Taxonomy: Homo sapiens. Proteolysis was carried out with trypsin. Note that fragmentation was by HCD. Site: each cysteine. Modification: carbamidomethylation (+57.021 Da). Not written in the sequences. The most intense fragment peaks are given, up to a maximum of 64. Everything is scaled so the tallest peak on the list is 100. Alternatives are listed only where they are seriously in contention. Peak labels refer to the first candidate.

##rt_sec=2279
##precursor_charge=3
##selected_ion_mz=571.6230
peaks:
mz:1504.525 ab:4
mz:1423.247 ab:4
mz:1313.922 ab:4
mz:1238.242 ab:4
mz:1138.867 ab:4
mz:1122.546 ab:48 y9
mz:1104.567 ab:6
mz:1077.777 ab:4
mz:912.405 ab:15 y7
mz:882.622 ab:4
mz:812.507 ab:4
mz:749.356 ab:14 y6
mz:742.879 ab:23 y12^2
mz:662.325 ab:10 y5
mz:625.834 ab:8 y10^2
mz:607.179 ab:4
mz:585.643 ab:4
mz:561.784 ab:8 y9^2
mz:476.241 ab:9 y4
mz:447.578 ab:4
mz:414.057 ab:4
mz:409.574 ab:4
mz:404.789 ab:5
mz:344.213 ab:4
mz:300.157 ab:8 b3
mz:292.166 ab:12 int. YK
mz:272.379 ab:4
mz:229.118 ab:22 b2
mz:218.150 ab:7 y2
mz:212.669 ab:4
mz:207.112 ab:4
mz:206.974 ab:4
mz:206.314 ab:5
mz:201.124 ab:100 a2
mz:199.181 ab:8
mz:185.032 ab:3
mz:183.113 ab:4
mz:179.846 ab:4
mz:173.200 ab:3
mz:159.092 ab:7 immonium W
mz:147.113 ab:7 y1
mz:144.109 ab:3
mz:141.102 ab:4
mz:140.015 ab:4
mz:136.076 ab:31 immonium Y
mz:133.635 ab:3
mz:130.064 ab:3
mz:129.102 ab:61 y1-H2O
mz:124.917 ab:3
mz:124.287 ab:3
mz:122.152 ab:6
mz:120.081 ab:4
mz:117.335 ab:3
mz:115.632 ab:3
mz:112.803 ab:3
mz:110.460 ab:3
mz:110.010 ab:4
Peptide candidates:
1. DLAYKPLYSWEEAK [99%]
Mods: none | Theoretical neutral mass: 1711.8457 Da | Precursor error: +0.8 ppm | Explained intensity: 71% | Cleavages seen: 10 of 13 | Order not fixed by the main ion series: D1-L2, P6-L7